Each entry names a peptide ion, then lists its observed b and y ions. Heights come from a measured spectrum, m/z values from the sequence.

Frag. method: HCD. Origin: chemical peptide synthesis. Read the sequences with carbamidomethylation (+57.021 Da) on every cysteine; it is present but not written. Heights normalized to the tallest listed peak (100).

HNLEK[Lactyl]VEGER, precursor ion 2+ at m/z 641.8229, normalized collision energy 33
• [175.119, 22] = y1
• [252.109, 59] = b2
• [304.162, 3] = y2
• [361.183, 20] = y3
• [365.193, 9] = b3
• [490.226, 11] = y4
• [494.236, 7] = b4
• [589.294, 12] = y5
• [694.352, 7] = b5
• [789.410, 28] = y6
• [793.420, 6] = b6
• [918.453, 43] = y7
• [922.463, 5] = b7
• [979.484, 1] = b8
• [1031.537, 82] = y8
• [1108.527, 2] = b9
• [1145.580, 100] = y9

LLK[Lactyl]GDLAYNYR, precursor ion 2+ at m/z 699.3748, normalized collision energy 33
• [175.119, 8] = y1
• [227.175, 17] = b2
• [338.182, 5] = y2
• [427.292, 11] = b3
• [452.225, 7] = y3
• [586.291, 6] = y9^2
• [599.340, 2] = b5
• [615.289, 18] = y4
• [642.833, 2] = y10^2
• [686.326, 28] = y5
• [799.410, 39] = y6
• [914.437, 19] = y7
• [971.458, 100] = y8
• [1171.574, 67] = y9
• [1284.658, 6] = y10

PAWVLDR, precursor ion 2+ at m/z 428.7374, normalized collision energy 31
• [169.097, 56] = b2
• [175.119, 34] = y1
• [290.146, 5] = y2
• [344.692, 2] = y5^2
• [355.176, 14] = b3
• [380.211, 1] = y6^2
• [403.230, 27] = y3
• [454.245, 3] = b4
• [502.298, 49] = y4
• [688.378, 100] = y5
• [759.415, 70] = y6